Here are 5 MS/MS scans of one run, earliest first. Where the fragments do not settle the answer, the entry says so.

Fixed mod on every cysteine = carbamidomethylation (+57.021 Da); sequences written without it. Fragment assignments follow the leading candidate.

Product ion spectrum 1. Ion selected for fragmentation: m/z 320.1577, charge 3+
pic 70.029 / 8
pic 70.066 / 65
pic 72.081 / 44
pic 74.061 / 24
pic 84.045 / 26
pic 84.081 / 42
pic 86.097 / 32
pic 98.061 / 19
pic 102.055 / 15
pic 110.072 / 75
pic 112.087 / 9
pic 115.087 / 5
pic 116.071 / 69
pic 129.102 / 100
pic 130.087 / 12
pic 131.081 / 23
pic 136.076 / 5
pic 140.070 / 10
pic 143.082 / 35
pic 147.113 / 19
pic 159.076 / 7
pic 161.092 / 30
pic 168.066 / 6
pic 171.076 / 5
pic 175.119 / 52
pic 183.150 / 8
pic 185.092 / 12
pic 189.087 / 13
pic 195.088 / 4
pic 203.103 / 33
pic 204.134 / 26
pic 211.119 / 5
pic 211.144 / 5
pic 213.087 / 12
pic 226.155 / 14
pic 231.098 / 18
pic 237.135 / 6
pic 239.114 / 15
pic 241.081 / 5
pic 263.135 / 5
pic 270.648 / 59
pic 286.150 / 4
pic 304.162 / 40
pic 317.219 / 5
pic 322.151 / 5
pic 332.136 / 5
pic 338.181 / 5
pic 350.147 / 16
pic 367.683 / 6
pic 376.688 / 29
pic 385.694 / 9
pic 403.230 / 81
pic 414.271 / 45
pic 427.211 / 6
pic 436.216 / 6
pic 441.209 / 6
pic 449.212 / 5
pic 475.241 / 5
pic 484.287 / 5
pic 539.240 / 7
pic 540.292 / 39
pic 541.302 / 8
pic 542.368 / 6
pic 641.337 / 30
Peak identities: 72.081 is imm. V, 74.061 is imm. T, 84.045 is imm. E-H2O, 102.055 is imm. E, 110.072 is imm. H, 112.087 is imm. R-NH3, 161.092 is a2, 171.076 is b2-H2O, 175.119 is y1, 189.087 is b2, 270.648 is y4++, 286.150 is y2-H2O, 304.162 is y2, 338.181 is int. THV, 376.688 is y6-H2O++, 385.694 is y6++, 403.230 is y3, 427.211 is y7-H2O++, 436.216 is y7++, 540.292 is y4, 641.337 is y5
Ranking:
  STETHVER (prob. 99%)
Mods: none
Backbone bonds with an ion: 7 of 7
Protein: Tyrosine-protein phosphatase non-receptor type 23 (PTPN23, Q9H3S7)

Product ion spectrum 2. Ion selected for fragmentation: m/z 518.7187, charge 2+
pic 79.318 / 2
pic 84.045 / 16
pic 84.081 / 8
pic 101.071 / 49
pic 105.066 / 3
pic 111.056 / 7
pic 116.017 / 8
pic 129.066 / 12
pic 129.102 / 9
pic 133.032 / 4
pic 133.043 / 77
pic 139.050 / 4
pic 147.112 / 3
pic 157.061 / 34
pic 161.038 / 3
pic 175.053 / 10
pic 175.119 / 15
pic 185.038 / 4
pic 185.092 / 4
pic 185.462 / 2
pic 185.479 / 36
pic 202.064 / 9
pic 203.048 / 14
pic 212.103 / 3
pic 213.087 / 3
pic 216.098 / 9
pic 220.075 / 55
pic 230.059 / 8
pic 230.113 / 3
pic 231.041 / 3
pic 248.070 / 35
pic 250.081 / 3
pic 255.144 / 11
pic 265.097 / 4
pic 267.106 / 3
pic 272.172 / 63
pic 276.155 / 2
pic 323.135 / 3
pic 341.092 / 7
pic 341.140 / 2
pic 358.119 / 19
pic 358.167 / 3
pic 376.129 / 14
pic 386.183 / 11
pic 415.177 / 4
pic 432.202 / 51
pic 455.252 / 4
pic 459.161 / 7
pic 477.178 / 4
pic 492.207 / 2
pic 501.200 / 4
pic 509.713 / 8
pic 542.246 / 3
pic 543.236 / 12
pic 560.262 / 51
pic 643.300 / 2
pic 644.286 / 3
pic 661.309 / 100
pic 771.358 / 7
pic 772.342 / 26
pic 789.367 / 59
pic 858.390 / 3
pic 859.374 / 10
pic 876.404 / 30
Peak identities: 84.045 is imm. Q-NH3, 101.071 is imm. Q, 133.043 is a1, 175.119 is y1, 212.103 is int. QT-H2O, 216.098 is int. SQ, 220.075 is a2, 230.059 is b2-H2O, 230.113 is int. QT, 248.070 is b2, 255.144 is y2-NH3, 272.172 is y2, 358.119 is b3-H2O, 376.129 is b3, 386.183 is y6-H2O++, 415.177 is y3-NH3, 432.202 is y3, 459.161 is b4-H2O, 477.178 is b4, 509.713 is prec-H2O++, 543.236 is y4-NH3, 560.262 is y4, 643.300 is y5-H2O, 644.286 is y5-NH3, 661.309 is y5, 771.358 is y6-H2O, 772.342 is y6-NH3, 789.367 is y6, 858.390 is y7-H2O, 859.374 is y7-NH3, 876.404 is y7
Ranking:
  CSQTQCPR (prob. 99%)
Mods: only the fixed ones
Backbone bonds with an ion: 7 of 7
Protein: Protein PML (PML, P29590)

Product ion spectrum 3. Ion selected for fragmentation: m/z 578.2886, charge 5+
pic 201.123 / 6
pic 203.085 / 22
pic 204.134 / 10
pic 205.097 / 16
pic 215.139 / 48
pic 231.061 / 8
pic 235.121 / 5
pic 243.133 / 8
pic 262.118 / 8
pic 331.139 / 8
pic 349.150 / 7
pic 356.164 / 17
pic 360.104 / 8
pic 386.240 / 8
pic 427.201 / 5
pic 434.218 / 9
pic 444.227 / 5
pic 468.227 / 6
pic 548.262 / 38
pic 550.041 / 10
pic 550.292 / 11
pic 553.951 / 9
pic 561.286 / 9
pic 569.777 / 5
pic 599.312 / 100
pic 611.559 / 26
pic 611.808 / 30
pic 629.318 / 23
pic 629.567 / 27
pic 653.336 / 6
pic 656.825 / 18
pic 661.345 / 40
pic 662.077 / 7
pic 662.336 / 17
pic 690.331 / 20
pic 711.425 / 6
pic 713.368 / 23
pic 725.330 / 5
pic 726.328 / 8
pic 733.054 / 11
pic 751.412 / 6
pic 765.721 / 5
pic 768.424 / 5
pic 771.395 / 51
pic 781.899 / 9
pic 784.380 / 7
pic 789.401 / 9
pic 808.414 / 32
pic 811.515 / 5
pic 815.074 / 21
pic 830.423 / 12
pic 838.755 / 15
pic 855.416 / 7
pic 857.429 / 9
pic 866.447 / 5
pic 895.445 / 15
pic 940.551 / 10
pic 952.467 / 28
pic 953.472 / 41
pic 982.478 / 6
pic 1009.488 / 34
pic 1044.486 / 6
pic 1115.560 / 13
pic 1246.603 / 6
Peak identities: 215.139 is a2, 243.133 is b2, 356.164 is b3-H2O, 427.201 is b4-H2O, 553.951 is y14+++, 599.312 is y10++, 656.825 is y11++, 713.368 is y12++, 733.054 is y19+++, 771.395 is y20+++, 781.899 is y13++, 815.074 is y21+++, 830.423 is y14++, 838.755 is y22+++, 857.429 is y7
Ranking:
  EIMAMN[Deamidated]GNRPIPHIDPSRPMTPQQR (prob. 75%)
  EIMAMNGN[Deamidated]RPIPHIDPSRPMTPQQR (prob. 15%)
Protein: Adipocyte enhancer-binding protein 1 (AEBP1, Q8IUX7)

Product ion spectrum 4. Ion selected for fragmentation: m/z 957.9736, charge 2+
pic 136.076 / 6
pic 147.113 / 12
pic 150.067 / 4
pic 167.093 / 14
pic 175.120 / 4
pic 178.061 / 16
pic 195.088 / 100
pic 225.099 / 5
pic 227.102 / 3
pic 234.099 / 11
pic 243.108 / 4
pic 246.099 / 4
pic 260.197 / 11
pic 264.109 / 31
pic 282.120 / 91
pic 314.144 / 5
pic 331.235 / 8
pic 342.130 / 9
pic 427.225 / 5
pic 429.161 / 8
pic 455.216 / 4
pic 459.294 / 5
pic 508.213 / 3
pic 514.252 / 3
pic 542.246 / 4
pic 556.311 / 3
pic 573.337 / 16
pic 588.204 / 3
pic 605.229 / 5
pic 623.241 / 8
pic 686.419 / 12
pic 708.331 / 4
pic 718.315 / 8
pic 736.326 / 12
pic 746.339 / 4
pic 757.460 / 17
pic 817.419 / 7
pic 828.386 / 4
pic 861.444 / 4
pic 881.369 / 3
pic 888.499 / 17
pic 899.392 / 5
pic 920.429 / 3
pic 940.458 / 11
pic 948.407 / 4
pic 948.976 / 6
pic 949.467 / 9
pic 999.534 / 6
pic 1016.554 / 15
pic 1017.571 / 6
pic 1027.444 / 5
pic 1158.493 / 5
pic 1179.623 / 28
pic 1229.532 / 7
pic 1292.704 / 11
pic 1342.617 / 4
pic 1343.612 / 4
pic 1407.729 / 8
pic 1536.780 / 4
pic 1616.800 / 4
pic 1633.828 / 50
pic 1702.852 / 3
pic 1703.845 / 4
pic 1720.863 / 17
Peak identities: 136.076 is imm. Y, 147.113 is y1, 167.093 is a2, 195.088 is b2, 225.099 is int. HS, 227.102 is int. PE, 243.108 is int. NQ, 260.197 is y2, 264.109 is b3-H2O, 282.120 is b3, 314.144 is int. NQA, 331.235 is y3, 342.130 is int. PED, 429.161 is int. SPED, 455.216 is int. PEDI, 459.294 is y4, 508.213 is b5, 556.311 is y5-NH3, 573.337 is y5, 605.229 is b6-H2O, 623.241 is b6, 686.419 is y6, 708.331 is a7, 718.315 is b7-H2O, 736.326 is b7, 746.339 is int. PEDIYQ, 757.460 is y7, 817.419 is y14++, 828.386 is b15++, 888.499 is y8, 899.392 is b8, 948.976 is prec-H2O++, 949.467 is prec-NH3++, 999.534 is y9-NH3, 1016.554 is y9, 1027.444 is b9, 1158.493 is b10, 1179.623 is y10, 1229.532 is b11, 1292.704 is y11, 1342.617 is b12, 1343.612 is b12 13C, 1407.729 is y12, 1536.780 is y13, 1616.800 is y14-NH3, 1633.828 is y14, 1702.852 is y15-H2O, 1703.845 is y15-NH3, 1720.863 is y15
Ranking:
  GHSPEDIYQMALNQALK (prob. 99%)
Mods: none
Backbone bonds with an ion: 15 of 16
Protein: L-amino-acid oxidase (IL4I1, Q96RQ9)

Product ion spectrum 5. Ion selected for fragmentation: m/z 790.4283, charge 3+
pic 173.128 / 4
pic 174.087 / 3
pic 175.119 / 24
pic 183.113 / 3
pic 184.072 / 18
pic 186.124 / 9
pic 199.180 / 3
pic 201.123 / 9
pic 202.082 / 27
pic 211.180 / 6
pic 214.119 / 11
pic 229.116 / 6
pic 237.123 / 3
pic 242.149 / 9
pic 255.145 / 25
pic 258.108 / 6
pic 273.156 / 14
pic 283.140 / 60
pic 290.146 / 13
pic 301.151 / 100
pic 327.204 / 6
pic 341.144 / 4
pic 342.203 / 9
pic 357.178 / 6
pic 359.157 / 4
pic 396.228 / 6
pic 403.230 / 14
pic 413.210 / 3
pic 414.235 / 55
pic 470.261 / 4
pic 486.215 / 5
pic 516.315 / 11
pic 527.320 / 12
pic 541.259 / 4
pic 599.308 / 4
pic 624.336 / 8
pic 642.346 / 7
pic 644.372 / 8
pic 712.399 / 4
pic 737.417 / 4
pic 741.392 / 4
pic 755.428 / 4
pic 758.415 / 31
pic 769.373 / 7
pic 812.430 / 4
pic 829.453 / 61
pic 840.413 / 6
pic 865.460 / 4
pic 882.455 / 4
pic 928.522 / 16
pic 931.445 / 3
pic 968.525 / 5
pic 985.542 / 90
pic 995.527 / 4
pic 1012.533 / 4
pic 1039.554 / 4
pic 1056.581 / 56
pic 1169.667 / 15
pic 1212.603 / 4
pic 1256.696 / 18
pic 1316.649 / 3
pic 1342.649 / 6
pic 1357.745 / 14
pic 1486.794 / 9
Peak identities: 173.128 is int. TV-CO, 174.087 is a2, 175.119 is y1, 183.113 is int. TV-H2O, 184.072 is b2-H2O, 201.123 is int. TV, 202.082 is b2, 229.116 is int. LD, 242.149 is int. LQ, 258.108 is int. QE, 273.156 is a3, 283.140 is b3-H2O, 290.146 is y2, 301.151 is b3, 341.144 is int. QET-H2O, 342.203 is int. LLD, 357.178 is int. DLQ, 359.157 is int. QET, 396.228 is b4-H2O, 403.230 is y3, 414.235 is b4, 470.261 is int. LDLQ, 516.315 is y4, 527.320 is b5, 624.336 is b6-H2O, 642.346 is b6, 644.372 is y5, 737.417 is b7-H2O, 741.392 is y6-NH3, 755.428 is b7, 758.415 is y6, 812.430 is y7-NH3, 829.453 is y7, 928.522 is y8, 968.525 is y9-NH3, 985.542 is y9, 1012.533 is b9, 1039.554 is y10-NH3, 1056.581 is y10, 1169.667 is y11, 1256.696 is y12, 1357.745 is y13, 1486.794 is y14
Ranking:
  [Carbamyl]-GTVLLDLQETSLAGVANQLLDR (prob. 99%)
Mods: carbamylation on the N-terminus
Backbone bonds with an ion: 20 of 21
Protein: Band 3 anion transport protein (SLC4A1, P02730)

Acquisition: Sample: Homo sapiens. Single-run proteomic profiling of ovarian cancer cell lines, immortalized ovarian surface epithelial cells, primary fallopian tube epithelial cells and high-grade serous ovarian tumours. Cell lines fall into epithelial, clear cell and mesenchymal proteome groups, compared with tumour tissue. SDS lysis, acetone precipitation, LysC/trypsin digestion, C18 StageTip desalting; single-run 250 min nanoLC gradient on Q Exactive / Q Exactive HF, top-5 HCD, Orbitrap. Enzyme used for proteolysis: trypsin. Tandem mass spectra were obtained by HCD.